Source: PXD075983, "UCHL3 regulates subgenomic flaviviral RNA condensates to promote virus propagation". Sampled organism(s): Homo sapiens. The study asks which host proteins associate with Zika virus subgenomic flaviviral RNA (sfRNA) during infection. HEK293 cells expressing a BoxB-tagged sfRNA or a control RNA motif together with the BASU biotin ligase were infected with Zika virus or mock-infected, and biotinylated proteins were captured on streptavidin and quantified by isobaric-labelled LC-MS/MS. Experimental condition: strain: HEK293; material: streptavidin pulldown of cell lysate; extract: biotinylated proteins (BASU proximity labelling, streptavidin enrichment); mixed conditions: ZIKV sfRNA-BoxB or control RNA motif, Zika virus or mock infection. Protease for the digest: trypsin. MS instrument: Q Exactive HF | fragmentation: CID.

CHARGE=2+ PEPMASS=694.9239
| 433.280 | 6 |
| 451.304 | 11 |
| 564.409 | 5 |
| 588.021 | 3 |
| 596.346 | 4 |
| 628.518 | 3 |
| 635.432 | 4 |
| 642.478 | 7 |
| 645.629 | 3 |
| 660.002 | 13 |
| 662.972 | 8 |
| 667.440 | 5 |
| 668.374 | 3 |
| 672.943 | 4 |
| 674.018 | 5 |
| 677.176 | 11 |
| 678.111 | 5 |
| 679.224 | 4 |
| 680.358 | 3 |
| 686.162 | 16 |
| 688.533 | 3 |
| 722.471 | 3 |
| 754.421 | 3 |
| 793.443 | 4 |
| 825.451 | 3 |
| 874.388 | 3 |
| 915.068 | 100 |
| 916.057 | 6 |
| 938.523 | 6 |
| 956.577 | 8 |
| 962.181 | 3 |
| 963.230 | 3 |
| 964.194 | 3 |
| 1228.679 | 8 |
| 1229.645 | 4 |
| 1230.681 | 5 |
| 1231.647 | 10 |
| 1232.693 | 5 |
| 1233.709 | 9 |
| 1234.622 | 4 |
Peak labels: 451.304: y1 +K[+304.2071], 564.409: y2 +L, 635.432: y3 +A, 722.471: y4 +S, 956.577: y6 +YA, 433.280: b1 +[+304.2071]-Q, 596.346: b2 +Y, 754.421: b4 +AS, 825.451: b5 +A, 938.523: b6 +L
Likeliest peptide: [+304.2071]-QYASALK[+304.2071]
Chance of being right: 0.99
Modifications: a TMTpro tag on the N-terminus and a TMTpro tag on K7; Formula: C51[13C]14H107N11[15N]4O17; Theoretical neutral mass: 1387.8320 Da; Precursor mass error: +0.9 ppm; Measured neutral mass: 1387.833 Da; Residues whose order the peaks leave open: none